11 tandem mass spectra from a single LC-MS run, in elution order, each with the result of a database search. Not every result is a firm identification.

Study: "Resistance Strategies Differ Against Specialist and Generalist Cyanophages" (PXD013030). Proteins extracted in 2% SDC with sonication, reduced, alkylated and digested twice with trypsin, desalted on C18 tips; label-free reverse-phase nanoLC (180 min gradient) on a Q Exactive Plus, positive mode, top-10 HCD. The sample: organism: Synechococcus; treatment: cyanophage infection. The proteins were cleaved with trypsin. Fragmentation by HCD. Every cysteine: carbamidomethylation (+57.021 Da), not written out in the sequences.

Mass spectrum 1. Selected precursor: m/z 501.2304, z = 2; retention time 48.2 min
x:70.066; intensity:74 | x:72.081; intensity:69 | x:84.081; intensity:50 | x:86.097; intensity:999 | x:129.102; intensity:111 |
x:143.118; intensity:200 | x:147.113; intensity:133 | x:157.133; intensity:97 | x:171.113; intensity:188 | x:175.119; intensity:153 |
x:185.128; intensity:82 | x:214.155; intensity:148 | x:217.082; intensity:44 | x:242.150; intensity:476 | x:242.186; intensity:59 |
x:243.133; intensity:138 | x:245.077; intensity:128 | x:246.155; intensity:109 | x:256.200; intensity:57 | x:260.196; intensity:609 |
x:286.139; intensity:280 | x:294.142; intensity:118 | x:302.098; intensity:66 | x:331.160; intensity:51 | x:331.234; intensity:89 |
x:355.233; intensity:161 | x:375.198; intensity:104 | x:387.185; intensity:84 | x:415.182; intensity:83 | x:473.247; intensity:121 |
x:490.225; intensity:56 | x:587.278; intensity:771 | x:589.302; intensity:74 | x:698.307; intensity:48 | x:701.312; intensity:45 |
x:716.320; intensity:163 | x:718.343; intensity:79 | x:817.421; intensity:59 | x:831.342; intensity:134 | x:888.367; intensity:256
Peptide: LGDEPDEAR, probability 99%
Molecular formula: C40H64N12O18
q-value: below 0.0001
Assigned peaks: 86.097: Imm-L/I; 587.278: y5; 286.139: b3; 888.367: y8; 143.118: a2; 171.113: b2; 716.320: y6; 175.119: y1; 831.342: y7; 245.077: DE internal; 294.142: y5(2+); 246.155: y2; 375.198: y3; 387.185: a4; 415.182: b4; 70.066: Imm-P; 302.098: GDE internal; 490.225: y4; 698.307: y6-18; 217.082: DE-28 internal

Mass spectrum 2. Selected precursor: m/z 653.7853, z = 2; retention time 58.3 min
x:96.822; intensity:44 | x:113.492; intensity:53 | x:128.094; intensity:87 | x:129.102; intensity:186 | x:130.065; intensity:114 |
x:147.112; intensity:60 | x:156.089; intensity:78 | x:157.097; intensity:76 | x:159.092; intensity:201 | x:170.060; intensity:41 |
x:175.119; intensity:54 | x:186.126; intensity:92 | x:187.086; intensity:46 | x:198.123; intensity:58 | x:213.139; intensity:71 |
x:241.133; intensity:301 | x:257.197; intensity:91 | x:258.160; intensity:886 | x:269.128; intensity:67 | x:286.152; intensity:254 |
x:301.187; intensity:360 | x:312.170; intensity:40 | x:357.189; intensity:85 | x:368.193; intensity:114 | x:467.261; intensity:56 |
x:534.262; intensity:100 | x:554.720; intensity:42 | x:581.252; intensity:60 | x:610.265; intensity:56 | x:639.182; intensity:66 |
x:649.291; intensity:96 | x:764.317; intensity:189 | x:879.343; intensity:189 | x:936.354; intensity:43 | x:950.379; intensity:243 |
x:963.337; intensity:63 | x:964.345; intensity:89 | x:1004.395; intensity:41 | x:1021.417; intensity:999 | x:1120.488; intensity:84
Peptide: WVAADDDSSNAR, probability 99%
Molecular formula: C53H79N17O22
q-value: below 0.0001
Assigned peaks: 1021.417: y10; 258.160: a2; 286.152: b2; 950.379: y9; 159.092: Imm-W; 879.343: y8; 764.317: y7; 534.262: y5; 649.291: y6; 357.189: b3; 1120.488: y11; 175.119: y1; 1004.395: y10-17

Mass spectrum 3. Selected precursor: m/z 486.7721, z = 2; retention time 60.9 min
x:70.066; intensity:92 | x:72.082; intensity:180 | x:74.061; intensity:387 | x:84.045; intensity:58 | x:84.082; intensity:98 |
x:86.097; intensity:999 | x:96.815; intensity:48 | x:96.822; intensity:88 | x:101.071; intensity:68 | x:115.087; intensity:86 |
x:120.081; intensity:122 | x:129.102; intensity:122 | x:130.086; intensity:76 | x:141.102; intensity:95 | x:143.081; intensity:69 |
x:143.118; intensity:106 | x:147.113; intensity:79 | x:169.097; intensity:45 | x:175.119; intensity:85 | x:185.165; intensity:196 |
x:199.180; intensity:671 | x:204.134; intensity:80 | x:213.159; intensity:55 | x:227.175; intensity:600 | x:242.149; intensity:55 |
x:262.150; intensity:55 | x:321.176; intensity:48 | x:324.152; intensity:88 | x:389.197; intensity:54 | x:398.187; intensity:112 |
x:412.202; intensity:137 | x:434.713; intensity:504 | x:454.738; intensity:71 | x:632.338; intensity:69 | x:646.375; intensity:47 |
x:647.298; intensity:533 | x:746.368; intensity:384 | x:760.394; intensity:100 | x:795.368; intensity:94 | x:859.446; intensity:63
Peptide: IIVPNDSSK, probability 99%
Molecular formula: C42H73N11O15
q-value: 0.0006
Assigned peaks: 86.097: Imm-L/I; 199.180: a2; 227.175: b2; 647.298: y6; 746.368: y7; 185.165: IV-28 internal; 72.082: Imm-V; 129.102: y1-18; 84.082: Imm-K-17; 70.066: Imm-P; 324.152: y6(2+); 147.113: y1; 130.086: y1-17; 859.446: y8; 213.159: IV internal; 321.176: y3

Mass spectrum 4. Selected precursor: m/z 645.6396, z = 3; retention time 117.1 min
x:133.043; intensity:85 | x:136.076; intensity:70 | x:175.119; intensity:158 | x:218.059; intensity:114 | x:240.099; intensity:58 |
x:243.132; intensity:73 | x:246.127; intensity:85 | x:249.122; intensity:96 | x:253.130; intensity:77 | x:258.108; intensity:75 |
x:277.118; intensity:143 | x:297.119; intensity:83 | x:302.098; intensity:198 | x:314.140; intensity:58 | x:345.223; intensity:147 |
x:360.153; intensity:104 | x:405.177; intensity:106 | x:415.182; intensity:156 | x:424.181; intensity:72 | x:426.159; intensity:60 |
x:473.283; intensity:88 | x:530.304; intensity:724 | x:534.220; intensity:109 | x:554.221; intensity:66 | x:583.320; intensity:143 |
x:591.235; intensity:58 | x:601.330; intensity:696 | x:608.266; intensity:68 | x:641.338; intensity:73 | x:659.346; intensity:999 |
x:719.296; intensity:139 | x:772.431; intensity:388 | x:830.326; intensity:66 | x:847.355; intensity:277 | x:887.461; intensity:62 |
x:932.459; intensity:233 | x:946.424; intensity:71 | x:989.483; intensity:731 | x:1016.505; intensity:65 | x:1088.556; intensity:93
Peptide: FEQEGQQVGCIEGANLR, probability 99%
Molecular formula: C80H127N25O29S
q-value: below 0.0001
Assigned peaks: 659.346: y6; 989.483: y9; 530.304: y5; 772.431: y7; 847.355: b7; 932.459: y8; 175.119: y1; 277.118: b2; 719.296: b6; 218.059: GC internal; 534.220: b4; 405.177: b3; 249.122: a2; 1088.556: y10; 473.283: y4; 133.043: Imm-C(cam); 258.108: EQ internal; 641.338: y6-18; 243.132: IE internal; 946.424: b8; 830.326: b7-17; 591.235: b5; 240.099: EQ-18 internal

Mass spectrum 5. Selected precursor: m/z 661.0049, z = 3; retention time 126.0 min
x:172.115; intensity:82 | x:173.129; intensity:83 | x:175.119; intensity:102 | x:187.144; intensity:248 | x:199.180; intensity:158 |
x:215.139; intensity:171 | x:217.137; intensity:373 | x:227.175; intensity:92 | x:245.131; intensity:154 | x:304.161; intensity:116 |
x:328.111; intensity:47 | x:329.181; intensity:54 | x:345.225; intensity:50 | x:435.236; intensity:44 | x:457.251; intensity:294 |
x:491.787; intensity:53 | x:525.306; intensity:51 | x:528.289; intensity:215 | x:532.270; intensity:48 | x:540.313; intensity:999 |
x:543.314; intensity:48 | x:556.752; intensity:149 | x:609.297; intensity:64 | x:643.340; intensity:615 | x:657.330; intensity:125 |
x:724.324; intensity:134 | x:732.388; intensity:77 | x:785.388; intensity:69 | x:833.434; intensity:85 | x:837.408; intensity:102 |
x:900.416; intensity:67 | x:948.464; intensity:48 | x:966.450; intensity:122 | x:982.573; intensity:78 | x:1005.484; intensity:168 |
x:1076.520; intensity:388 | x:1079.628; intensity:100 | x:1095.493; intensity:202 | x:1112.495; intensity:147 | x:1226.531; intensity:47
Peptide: TIISAGIVNPDDQEAPANR, probability 99%
Molecular formula: C83H137N25O31
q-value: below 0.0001
Assigned peaks: 457.251: y4; 187.144: a2; 528.289: y5; 215.139: b2; 556.752: y10(2+); 1112.495: y10; 657.330: y6; 175.119: y1; 785.388: y7; 900.416: y8; 329.181: ISAG internal; 525.306: b6-18; 543.314: b6; 1226.531: y11; 328.111: PDD internal

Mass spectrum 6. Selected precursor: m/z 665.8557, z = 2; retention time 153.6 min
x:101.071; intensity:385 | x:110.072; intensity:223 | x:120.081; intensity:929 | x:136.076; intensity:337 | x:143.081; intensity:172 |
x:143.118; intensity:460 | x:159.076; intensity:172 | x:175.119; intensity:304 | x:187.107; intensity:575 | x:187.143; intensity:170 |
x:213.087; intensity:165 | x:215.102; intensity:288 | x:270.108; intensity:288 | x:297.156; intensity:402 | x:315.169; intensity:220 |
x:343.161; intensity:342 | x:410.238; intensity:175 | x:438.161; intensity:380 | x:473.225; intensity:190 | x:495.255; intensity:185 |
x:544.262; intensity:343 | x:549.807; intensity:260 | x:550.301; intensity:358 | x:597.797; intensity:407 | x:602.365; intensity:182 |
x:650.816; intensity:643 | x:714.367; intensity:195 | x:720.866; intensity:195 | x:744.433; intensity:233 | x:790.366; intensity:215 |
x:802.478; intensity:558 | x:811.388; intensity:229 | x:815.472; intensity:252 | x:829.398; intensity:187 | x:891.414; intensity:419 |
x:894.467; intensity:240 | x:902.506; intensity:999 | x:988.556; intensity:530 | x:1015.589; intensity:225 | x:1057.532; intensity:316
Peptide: DVQWSLADLKR, probability 90%
Molecular formula: C59H95N17O18
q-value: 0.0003
Assigned peaks: 187.107: a2; 802.478: y7; 988.556: y8; 101.071: Imm-Q; 550.301: y9-17(2+); 343.161: b3; 175.119: y1; 215.102: b2; 549.807: y9-18(2+); 315.169: a3; 602.365: y5

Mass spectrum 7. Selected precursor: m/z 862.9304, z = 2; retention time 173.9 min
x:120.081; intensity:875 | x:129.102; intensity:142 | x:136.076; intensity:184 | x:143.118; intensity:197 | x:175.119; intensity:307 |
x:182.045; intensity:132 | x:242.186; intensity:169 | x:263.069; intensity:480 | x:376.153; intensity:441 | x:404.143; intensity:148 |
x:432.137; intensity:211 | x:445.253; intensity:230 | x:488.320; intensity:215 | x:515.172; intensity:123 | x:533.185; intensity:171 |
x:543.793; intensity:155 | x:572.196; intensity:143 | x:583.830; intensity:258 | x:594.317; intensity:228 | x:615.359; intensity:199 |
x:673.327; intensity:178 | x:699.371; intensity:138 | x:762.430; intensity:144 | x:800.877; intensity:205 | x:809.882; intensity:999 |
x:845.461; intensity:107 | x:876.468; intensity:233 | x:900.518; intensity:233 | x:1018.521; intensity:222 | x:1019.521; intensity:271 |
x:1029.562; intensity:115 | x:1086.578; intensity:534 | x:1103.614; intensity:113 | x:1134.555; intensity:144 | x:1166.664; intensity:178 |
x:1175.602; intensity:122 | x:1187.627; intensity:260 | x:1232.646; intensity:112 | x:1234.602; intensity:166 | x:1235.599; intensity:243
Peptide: no reliable match
Several fragments fit a peptide of similar m/z: ASGFEENLNFGIGVNR (2+, m/z 862.42): 175.119: y1; 445.253: y4; 615.359: y6; 762.430: y7; 876.468: y8; 1232.646: y11

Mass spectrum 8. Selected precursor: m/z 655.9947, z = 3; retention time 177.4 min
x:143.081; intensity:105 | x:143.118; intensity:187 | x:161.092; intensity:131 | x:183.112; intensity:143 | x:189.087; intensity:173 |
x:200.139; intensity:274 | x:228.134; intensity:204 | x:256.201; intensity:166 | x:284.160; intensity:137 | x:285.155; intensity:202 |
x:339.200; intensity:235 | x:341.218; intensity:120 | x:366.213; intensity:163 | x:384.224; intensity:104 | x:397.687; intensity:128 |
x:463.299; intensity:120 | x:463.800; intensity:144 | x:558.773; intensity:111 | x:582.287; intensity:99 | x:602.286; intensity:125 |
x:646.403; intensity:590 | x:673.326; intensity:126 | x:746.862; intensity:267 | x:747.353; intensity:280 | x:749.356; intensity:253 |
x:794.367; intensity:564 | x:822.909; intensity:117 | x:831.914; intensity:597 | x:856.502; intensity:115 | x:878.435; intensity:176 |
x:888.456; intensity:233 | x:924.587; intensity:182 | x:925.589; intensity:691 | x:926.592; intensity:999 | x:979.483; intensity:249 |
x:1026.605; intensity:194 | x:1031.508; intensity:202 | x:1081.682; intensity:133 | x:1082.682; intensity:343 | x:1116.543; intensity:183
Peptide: LANADDFIQALPDGYNTK, probability 60%
Assigned peaks: 794.367: y7; 397.687: y7(2+); 582.287: y5

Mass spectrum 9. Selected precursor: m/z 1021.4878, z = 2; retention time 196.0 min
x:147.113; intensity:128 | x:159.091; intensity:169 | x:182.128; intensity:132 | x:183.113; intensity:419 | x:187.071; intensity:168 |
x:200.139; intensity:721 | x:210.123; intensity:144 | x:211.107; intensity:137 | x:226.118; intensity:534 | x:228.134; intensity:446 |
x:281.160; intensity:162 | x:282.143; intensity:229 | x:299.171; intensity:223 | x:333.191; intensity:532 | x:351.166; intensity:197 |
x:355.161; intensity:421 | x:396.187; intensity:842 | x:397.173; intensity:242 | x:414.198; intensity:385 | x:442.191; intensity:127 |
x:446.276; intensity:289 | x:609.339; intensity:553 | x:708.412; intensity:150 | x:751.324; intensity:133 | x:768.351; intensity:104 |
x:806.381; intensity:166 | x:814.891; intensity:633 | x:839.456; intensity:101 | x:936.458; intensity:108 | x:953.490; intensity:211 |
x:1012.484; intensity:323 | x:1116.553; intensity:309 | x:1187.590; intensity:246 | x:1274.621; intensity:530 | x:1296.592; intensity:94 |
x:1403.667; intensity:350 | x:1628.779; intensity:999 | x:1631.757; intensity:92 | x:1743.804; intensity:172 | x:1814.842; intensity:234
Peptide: QVADPQESAYNMVYLWK, probability 99%
Molecular formula: C93H136N22O28S
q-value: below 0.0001
Assigned peaks: 1628.779: y13; 396.187: b4-18; 200.139: a2; 814.891: y13(2+); 609.339: y4; 226.118: PQ internal; 333.191: y2; 1274.621: y10; 228.134: b2; 355.161: PQE internal; 414.198: b4; 1403.667: y11; 1012.484: prec-18(2+); 1116.553: y8; 446.276: y3; 1187.590: y9; 397.173: b4-17; 1814.842: y15; 282.143: b3-17; 299.171: b3; 953.490: y7; 1743.804: y14; 159.091: Imm-W; 187.071: AD internal; 806.381: y13-17(2+); 281.160: b3-18; 708.412: y5; 210.123: b2-18; 211.107: b2-17; 751.324: b7-17; 147.113: y1; 442.191: PQES internal; 936.458: y7-17; 768.351: b7

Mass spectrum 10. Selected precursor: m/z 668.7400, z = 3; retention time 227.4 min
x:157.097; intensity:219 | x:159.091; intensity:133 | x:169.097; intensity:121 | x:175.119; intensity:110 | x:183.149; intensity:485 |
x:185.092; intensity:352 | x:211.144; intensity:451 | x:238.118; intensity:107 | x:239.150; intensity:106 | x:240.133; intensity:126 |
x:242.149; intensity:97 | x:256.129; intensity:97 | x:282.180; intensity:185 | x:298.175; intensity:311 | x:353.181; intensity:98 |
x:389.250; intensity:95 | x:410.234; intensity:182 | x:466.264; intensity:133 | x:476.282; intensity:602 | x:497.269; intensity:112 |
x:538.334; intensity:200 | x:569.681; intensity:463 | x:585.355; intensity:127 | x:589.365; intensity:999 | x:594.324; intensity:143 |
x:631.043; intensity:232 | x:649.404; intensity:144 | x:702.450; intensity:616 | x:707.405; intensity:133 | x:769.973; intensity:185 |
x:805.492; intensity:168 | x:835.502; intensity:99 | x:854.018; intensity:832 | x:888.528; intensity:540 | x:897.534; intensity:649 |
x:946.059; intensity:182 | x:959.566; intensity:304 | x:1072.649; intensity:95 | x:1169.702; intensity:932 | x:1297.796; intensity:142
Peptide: LPSPALQKPLAWLISTLR, probability 99%
Molecular formula: C95H158N24O23
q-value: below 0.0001
Assigned peaks: 589.365: y5; 1169.702: y10; 854.018: y15(2+); 897.534: y16(2+); 702.450: y6; 476.282: y4; 888.528: y7; 183.149: a2; 569.681: y15(3+); 211.144: b2; 185.092: PS internal; 298.175: b3; 959.566: y8; 631.043: y17(3+); 157.097: PS-28 internal; 538.334: PALQK internal; 282.180: PAL internal; 769.973: y13(2+); 946.059: y17(2+); 805.492: y14(2+); 649.404: y11(2+); 594.324: PSPALQ internal; 1297.796: y11; 159.091: Imm-W; 466.264: b5; 707.405: b7; 585.355: y10(2+); 169.097: PA internal; 175.119: y1; 238.118: SPA-18 internal; 835.502: b8; 353.181: PSPA internal; 242.149: LQ internal; 256.129: SPA internal; 389.250: y3; 1072.649: y9

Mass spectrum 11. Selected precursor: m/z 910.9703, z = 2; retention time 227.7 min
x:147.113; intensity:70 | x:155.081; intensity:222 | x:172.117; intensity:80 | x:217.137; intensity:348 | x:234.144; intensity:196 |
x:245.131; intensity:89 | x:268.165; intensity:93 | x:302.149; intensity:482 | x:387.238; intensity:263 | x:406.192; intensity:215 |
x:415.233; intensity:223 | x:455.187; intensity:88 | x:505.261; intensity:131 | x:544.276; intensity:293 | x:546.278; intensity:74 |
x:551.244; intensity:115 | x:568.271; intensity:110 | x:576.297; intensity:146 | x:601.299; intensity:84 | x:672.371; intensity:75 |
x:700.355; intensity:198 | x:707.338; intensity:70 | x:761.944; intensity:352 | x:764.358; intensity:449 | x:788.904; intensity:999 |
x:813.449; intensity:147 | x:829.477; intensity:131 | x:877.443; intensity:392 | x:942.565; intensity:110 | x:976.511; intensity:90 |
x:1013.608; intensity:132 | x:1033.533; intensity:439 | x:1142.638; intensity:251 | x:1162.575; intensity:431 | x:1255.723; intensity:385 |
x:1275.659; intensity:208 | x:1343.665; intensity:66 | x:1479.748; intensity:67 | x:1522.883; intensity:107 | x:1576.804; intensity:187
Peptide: MIPGFIEGVIGMAVGDSK, probability 99%
Molecular formula: C81H133N19O24S2
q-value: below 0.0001
Assigned peaks: 788.904: y16(2+); 302.149: PGF internal; 764.358: y8; 1033.533: y11; 1162.575: y12; 877.443: y9; 217.137: a2; 544.276: PGFIE internal; 415.233: IPGF internal; 155.081: PG internal; 406.192: y4; 1275.659: y13; 234.144: y2; 1576.804: y16; 576.297: y6; 505.261: y5; 268.165: IPG internal; 976.511: y10; 245.131: b2; 601.299: PGFIEG internal; 546.278: b5; 147.113: y1; 707.338: y7; 1479.748: y15